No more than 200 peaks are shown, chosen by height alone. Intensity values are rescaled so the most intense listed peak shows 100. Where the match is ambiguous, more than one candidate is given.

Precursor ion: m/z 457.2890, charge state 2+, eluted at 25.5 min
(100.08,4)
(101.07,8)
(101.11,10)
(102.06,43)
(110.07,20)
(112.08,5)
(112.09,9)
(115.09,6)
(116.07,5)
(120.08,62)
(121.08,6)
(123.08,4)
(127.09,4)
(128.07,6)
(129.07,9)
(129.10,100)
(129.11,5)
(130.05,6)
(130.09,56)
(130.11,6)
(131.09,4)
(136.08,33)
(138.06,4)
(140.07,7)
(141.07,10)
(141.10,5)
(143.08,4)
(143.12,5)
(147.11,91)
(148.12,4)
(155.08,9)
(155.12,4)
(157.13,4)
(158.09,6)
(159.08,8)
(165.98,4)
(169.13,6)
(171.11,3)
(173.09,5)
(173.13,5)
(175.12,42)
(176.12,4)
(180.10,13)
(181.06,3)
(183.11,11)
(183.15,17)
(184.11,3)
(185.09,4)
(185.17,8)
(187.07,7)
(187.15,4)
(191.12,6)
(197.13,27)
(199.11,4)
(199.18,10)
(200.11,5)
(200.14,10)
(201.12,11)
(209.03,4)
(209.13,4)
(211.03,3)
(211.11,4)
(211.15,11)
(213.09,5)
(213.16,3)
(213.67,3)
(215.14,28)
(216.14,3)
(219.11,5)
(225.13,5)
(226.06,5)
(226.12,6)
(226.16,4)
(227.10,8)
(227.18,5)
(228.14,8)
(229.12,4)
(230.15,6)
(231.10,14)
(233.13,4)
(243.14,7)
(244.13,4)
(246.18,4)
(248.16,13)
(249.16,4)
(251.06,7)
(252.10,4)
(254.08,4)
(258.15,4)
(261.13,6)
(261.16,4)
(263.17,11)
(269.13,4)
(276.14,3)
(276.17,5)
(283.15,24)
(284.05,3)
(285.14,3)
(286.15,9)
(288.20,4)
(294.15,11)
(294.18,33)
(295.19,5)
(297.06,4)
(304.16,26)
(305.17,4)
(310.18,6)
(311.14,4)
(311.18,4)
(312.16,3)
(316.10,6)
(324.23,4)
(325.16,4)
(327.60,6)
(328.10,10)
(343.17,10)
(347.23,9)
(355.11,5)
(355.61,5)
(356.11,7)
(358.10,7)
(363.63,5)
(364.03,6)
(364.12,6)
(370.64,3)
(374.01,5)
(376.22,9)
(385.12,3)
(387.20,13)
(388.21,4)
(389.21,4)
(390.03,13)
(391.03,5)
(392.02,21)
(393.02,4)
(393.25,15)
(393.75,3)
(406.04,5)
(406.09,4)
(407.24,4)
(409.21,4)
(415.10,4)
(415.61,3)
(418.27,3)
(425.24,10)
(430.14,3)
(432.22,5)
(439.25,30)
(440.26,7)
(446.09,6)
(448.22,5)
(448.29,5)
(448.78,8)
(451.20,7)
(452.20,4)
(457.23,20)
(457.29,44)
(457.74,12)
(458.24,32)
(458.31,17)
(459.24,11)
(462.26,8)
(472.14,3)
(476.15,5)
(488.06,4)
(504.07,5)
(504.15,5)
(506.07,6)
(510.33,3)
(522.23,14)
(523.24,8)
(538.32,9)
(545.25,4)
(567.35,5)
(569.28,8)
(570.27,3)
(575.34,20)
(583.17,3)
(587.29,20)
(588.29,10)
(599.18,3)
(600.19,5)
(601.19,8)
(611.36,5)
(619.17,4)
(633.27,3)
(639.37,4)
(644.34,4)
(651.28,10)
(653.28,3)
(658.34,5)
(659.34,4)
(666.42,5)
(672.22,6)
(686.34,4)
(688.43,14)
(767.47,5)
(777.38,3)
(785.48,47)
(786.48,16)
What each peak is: y1 +K at 147.11; y2 +T at 248.16; y3 +V at 347.23; y4 +D at 462.26; y5 +L at 575.34; y6 +I at 688.43; y7 +P at 785.48; y7++ at 393.25; b2 +KP at 226.16; b5 +ILD at 567.35; b6 +V at 666.42; b7 +T at 767.47; y1-H2O at 129.10; y1-NH3 at 130.09; y2-H2O at 230.15; b2-NH3 at 209.13; a1 at 101.11; prec-H2O++ at 448.29; prec-NH3++ at 448.78; prec++ at 457.29; int. PIL at 324.23; int. PILDV at 538.32; int. PILDVT at 639.37; y1-NH3 M+1 at 131.09; y1 M+1 at 148.12; y7++ M+1 at 393.75; y7 M+1 at 786.48
Putative peptide: KPILDVTK
Confidence in the match: 99%
Modified residues: none | Error: -1.1 ppm | Backbone bonds with an ion: 7 of 7 | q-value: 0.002 | Protein match: Leucine zipper transcription factor-like protein 1 (LZTFL1, Q9NQ48) | Location: 128-135 | Protein's organism: Homo sapiens | Neutral mass: 912.563 Da

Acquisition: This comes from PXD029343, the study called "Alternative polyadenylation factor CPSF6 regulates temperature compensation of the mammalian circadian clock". Organism(s): Homo sapiens. The protease used was trypsin. How were the spectra acquired? On Q Exactive HF, using HCD.